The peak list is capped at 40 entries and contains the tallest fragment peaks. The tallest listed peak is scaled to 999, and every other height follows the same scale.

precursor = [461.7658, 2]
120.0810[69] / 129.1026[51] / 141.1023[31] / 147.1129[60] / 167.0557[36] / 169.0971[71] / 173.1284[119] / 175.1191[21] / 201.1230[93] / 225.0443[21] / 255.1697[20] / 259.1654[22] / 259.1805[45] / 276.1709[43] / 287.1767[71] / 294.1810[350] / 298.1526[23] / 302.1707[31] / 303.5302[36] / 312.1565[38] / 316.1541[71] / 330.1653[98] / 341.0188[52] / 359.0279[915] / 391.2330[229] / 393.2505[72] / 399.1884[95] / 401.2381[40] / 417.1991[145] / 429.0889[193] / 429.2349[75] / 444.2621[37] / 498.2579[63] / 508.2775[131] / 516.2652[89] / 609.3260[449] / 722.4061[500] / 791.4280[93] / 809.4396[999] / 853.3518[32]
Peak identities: y1 at 147.1129, y2 at 294.1810, y3 at 393.2505, y4 at 508.2775, y5 at 609.3260, y6 at 722.4061, y7 at 809.4396, b2 at 201.1230, y1-H2O at 129.1026, y2-H2O at 276.1709, y7-H2O at 791.4280, a2 at 173.1284, internal-SLT at 302.1707, internal-LTD-H2O at 312.1565, internal-LTD at 330.1653, internal-SLTD at 417.1991, internal-LTDV at 429.2349, imm. F at 120.0810
Peptide candidates:
* LSLTDVFK 99%
Modifications: none
Calculated mass: 921.5171 Da
Matched intensity: 61%
Bond coverage: 7 of 7
Precursor neutral mass: 921.517 Da

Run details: Sample from Chlamydomonas reinhardtii. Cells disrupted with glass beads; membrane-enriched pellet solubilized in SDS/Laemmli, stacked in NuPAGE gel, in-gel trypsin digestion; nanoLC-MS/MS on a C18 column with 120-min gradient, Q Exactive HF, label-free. Conditions of this sample: material: cells, membrane-enriched pellet; treatment: control (UV-B blocked); time: 16 h; medium: High Salt Medium. For digestion, trypsin was used. Acquisition instrument: Q Exactive HF.